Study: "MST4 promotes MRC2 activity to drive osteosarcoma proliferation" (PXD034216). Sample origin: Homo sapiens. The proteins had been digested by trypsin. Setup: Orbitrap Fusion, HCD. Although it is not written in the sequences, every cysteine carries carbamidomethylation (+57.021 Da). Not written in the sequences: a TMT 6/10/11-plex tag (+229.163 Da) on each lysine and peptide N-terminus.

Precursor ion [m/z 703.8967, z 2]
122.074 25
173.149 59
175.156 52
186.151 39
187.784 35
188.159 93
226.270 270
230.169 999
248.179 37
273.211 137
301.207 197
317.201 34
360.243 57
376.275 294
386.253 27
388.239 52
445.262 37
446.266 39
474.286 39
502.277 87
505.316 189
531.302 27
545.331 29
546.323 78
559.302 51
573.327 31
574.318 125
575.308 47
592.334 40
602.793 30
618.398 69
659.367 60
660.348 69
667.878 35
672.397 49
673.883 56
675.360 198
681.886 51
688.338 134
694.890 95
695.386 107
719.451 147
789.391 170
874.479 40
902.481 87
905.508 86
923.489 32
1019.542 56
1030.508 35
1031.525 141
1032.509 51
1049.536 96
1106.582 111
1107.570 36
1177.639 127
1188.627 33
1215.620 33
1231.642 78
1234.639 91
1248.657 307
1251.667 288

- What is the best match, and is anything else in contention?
    ASNGETLEK (prob. 0.99)

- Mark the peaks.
  y1 +K at 376.28 | y2 +E at 505.32 | y3 +L at 618.40 | y4 +T at 719.45 | y6 +GE at 905.51 | y7 +N at 1019.54 | y8 +S at 1106.58 | b1 +A at 301.21 | b2 +S at 388.24 | b3 +N at 502.28 | b4 +G at 559.30 | b5 +E at 688.34 | b6 +T at 789.39 | b7 +L at 902.48 | b8 +E at 1031.53 | a1 at 273.21 | a2 at 360.24 | a3 at 474.29 | a5 at 660.35 | a7 at 874.48 | parent-H2O 2+ at 694.89 | parent-NH3 2+ at 695.39 | tag ion at 230.17

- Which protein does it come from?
  Migration and invasion enhancer 1 (MIEN1, Q9BRT3), residues 96 to 104.

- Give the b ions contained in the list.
  b1, b2, b3, b4, b5, b6, b7 and b8.

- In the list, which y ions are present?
  y1, y2, y3, y4, y6, y7 and y8.